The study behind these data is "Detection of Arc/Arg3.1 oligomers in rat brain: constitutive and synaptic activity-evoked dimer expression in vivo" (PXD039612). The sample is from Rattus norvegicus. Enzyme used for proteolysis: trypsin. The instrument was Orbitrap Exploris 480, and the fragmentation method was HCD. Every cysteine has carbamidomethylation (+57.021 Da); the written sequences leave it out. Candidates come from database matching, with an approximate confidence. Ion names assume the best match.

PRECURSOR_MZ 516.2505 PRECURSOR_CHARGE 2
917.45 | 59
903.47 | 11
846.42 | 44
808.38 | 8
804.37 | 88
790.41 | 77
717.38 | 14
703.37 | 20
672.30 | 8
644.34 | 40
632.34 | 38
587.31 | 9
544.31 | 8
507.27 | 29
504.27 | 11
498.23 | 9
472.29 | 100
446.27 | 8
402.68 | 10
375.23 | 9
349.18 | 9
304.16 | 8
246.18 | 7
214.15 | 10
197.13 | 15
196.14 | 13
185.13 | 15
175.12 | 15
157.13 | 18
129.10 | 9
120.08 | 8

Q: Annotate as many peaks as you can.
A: y1 +R at 175.12, y3 +SL at 375.23, y4 +P at 472.29, y5 +D at 587.31, y6 +G at 644.34, y7 +C at 804.37, y7++ at 402.68

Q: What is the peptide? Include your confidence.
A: AGVCGDPSLR - very strong, 99%

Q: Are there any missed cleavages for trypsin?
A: There are none.

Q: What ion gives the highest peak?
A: Ion y4 is the peak at m/z 472.29: the last 4 residues (PSLR), charge 1+.

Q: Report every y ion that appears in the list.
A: y1, y3, y4, y5, y6 and y7.

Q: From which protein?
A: Spermatogenesis associated 2-like (Spata2L, A0ABK0M6R4), residues 23 to 32.